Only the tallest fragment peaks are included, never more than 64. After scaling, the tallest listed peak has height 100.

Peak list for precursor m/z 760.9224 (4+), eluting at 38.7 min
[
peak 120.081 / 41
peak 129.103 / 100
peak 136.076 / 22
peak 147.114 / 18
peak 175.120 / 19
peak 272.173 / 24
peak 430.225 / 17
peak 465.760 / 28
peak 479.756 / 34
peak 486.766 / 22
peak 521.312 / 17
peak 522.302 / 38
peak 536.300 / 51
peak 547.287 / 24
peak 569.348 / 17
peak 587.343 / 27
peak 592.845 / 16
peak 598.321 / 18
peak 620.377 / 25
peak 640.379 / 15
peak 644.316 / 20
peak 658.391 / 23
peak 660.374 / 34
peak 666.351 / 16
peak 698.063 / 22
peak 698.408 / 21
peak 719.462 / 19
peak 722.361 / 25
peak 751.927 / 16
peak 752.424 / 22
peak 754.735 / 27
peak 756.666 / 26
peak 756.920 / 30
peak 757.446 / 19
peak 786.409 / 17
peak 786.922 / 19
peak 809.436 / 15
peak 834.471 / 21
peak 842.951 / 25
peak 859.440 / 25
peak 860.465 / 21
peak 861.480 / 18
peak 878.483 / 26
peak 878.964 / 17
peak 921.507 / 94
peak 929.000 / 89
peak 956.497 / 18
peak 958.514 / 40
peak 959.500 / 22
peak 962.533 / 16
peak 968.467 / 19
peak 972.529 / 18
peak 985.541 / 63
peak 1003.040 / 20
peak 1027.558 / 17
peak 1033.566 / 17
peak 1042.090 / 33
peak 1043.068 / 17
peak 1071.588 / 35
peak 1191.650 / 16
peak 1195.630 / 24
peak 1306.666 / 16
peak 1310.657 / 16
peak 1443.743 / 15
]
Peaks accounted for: 120.081 [imm. F]; 129.103 [y1-H2O+]; 147.114 [y1+]; 430.225 [b7++]; 479.756 [b8++]; 521.312 [y4+]; 536.300 [b9++]; 592.845 [b10++]; 620.377 [y5+]; 722.361 [y13++]; 756.666 [parent-NH3++++]; 756.920 [parent-NH3++++ iso1]; 786.409 [y14++]; 834.471 [y7+]; 842.951 [y15++]; 859.440 [b7+]; 878.483 [y16++]; 921.507 [y8+]; 929.000 [y17++]; 958.514 [b8+]; 985.541 [y18++]; 1033.566 [y19-NH3++]; 1042.090 [y19++]; 1071.588 [b9+]; 1191.650 [y11+]; 1306.666 [y12+]; 1443.743 [y13+]
Possible identities: {"KINKDMEVLLTAIKHDNGVSDVVNFIK": "99%"}
Theoretical neutral mass: 3039.6427 Da; Explained intensity: 55%; Bond coverage: 15 of 26; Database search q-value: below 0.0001; Protein: ATP/GTP-binding site motif A (P-loop):HypB/UreG, nucleotide-binding:Hydrogenase accessory protein HypB (MMP1520, Q6LX33); Residues: 188-214; Taxon: Methanococcus maripaludis

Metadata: Organisms in this study: Nitratidesulfovibrio vulgaris str. Hildenborough and Methanococcus maripaludis S2. The study examines how membrane proteins change when the methanogenic archaeon Methanococcus maripaludis grows in syntrophic coculture with the bacterium Desulfovibrio vulgaris. Monocultures of each partner and cocultures were grown anaerobically in CCMA medium to stationary phase, in 5 biological replicates each, and analysed by label-free proteomics. The sample: material: whole cells; medium: CCMA medium, anaerobic, 37 °C; time: stationary phase. Protease for the digest: trypsin. Fragmentation by HCD; spectra measured on Orbitrap Exploris 480.